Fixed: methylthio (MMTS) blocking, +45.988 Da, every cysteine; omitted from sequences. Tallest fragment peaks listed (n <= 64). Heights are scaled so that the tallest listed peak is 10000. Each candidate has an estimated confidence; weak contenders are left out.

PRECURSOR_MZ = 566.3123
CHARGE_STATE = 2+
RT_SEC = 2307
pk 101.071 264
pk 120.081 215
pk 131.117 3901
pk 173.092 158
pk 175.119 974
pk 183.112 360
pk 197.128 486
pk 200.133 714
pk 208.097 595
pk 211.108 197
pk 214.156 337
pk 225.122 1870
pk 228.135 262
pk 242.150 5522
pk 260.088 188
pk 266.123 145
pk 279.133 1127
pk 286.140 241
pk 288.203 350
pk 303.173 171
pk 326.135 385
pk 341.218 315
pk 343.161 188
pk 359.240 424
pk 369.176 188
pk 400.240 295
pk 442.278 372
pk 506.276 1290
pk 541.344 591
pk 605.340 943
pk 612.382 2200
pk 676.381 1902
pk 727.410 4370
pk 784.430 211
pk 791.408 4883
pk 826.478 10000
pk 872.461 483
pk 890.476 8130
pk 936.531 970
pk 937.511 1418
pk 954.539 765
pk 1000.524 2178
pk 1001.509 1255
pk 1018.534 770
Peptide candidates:
1. IQVDAVM(ox)ALR - almost certain
Share of listed intensity explained: 82%
Bond coverage: 9 of 9
Peak assignments: y8-CH4SO = 826.48, y8 = 890.48, b2 = 242.15, y7 = 791.41, y7-CH4SO = 727.41, y6-CH4SO = 612.38, y9-H2O = 1000.52, y6 = 676.38, b2-NH3 = 225.12, y4 = 506.28, y9-NH3 = 1001.51, y1 = 175.12, y5 = 605.34, y9 = 1018.53, y9-CH4SO = 954.54, y5-CH4SO = 541.34, y8-H2O = 872.46, y3 = 359.24, y4-CH4SO = 442.28, y2 = 288.20, a2 = 214.16, b3 = 341.22, imm(Q) = 101.07, QV internal = 228.14, VDA internal = 286.14, QVD internal = 343.16, y5^2 = 303.17

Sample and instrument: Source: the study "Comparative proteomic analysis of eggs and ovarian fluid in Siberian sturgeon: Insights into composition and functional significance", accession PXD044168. Species sampled: Acipenser baerii. Peptides were generated by digestion with trypsin. MS used: Orbitrap Exploris 480.